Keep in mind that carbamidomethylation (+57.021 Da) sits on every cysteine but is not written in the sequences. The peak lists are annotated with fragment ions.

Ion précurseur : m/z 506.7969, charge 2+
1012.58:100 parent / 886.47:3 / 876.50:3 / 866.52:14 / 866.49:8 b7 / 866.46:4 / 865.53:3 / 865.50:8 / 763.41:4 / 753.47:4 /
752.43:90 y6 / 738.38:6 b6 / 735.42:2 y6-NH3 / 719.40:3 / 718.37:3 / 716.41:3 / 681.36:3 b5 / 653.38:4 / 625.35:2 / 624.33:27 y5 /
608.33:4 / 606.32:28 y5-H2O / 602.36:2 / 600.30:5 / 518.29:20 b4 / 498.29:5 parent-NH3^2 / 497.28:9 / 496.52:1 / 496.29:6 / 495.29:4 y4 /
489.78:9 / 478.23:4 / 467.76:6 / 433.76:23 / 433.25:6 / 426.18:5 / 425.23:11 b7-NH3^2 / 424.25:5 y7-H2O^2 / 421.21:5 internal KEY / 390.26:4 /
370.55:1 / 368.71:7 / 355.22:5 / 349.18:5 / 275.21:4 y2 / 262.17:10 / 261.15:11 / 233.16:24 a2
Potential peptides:
* FIKEYGKK (99%)
Mods: none
Monoisotopic mass: 1011.5753 Da
Intensity explained: 65%
From protein: Periplasmic chaperone for outer membrane proteins Skp (SAMN05444388_108179, A0A1M5RKK8)
Residues: 130-137
Organism: Flavobacterium johnsoniae
Neutral mass: 1011.579 Da
Residues whose order the peaks leave open: F1-I2

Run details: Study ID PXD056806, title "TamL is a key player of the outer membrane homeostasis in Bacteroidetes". The sample comes from Flavobacterium johnsoniae. Sample conditions: medium: CYE medium. Proteolytic enzyme: trypsin. The spectra were recorded on timsTOF Pro.